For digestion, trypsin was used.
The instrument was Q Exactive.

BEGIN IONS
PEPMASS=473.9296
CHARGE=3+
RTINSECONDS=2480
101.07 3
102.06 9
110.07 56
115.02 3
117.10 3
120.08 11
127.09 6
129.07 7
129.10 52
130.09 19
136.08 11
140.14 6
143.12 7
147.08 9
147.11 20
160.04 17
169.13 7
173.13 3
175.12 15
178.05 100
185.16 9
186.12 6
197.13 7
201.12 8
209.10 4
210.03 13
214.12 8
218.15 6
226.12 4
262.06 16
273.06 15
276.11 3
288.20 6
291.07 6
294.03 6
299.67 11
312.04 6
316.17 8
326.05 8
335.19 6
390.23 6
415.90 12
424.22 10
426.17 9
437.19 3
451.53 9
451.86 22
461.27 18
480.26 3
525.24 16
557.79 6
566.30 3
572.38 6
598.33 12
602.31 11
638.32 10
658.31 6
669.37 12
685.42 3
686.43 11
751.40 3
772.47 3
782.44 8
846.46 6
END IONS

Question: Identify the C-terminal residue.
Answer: Lysine (K)

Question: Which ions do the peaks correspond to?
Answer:
  147.11 y(1)
  218.15 y(2)
  390.23 y(4)
  461.27 y(5)
  598.33 y(6)
  299.67 y(6)++
  669.37 y(7)
  335.19 y(7)++
  782.44 y(8)
  415.90 y(12)+++
  426.17 b(4)
  525.24 b(5)
  638.32 b(6)
  751.40 b(7)
  480.26 b(9)++
  566.30 b(11)++
  129.10 y(1)-H2O
  130.09 y(1)-NH3
  201.12 y(2)-NH3
  557.79 b(11)-NH3++
  147.08 a(2)
  110.07 imm(H)

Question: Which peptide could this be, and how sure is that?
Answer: SSHNVILAHATAAK [0.99]